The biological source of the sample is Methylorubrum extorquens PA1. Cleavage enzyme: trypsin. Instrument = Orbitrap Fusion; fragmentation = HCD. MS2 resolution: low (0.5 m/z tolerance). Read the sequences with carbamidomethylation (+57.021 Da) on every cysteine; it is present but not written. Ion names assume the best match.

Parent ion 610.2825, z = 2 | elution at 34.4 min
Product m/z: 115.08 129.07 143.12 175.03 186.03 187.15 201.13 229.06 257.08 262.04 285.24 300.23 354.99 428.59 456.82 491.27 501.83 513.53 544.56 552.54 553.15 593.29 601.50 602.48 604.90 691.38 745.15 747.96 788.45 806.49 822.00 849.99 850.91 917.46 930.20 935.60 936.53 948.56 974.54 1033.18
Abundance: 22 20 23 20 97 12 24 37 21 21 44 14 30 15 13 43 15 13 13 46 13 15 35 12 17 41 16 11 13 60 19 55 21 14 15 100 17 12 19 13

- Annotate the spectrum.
  115.08 = b1 | 175.03 = y1 | 186.03 = b2 | 257.08 = a3 | 262.04 = y2 | 285.24 = b3 | 491.27 = y4 | 601.50 = prec-H2O^2 | 691.38 = y6 | 788.45 = y7-H2O | 806.49 = y7 | 917.46 = y8-H2O | 935.60 = y8 | 936.53 = y8 13C

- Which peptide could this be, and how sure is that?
  [+43.0058]-AAVEDAETQSR
Estimated probability: 85%

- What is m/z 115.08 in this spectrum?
  Ion b1 is the peak at m/z 115.08: the first residue (A), charge 1+.

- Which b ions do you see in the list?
  b1, b2 and b3.

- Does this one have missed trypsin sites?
  Zero missed sites.